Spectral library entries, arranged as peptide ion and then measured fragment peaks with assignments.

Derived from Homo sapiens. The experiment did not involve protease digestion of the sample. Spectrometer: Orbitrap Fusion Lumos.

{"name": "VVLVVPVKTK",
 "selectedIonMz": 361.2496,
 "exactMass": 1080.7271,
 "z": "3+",
 "ions": [[104.053, 3], [104.071, 16], [106.643, 1], [112.526, 1], [116.142, 1], [116.800, 1], [119.067, 1], [119.201, 1], [120.081, 19], [122.081, 13], [127.794, 2], [129.102, 25, "y1-H2O"], [130.086, 2, "y1-NH3"], [134.081, 3], [144.559, 2], [147.112, 5, "y1"], [156.707, 2], [157.133, 3], [169.133, 8, "internal VP-CO"], [171.149, 43, "a2"], [185.156, 3], [185.165, 47, "internal VL-CO"], [191.117, 2], [197.128, 13, "internal VP"], [199.144, 18, "b2"], [202.109, 3], [210.357, 2], [210.985, 5], [213.149, 4], [213.160, 45, "internal VL"], [229.155, 20], [240.159, 9], [242.320, 2], [248.160, 6, "y2"], [267.207, 3], [285.692, 3], [312.227, 12, "b3"], [325.223, 7, "internal PVK"], [329.210, 3], [337.168, 2], [343.190, 4], [343.224, 5], [376.256, 16, "y3"], [402.234, 3], [411.249, 3], [416.034, 3], [418.260, 4], [426.270, 8, "internal PVKT"], [445.542, 3], [459.309, 33, "b9-H2O++"], [459.355, 3], [475.324, 7, "y4"], [554.367, 6, "y5-H2O"], [572.376, 100, "y5"], [671.444, 26, "y6"], [731.105, 4], [770.513, 9, "y7"], [820.488, 24], [836.520, 19], [933.572, 26], [987.945, 5], [1018.992, 4], [1019.182, 5], [1019.308, 7]]}
P(correct): 99%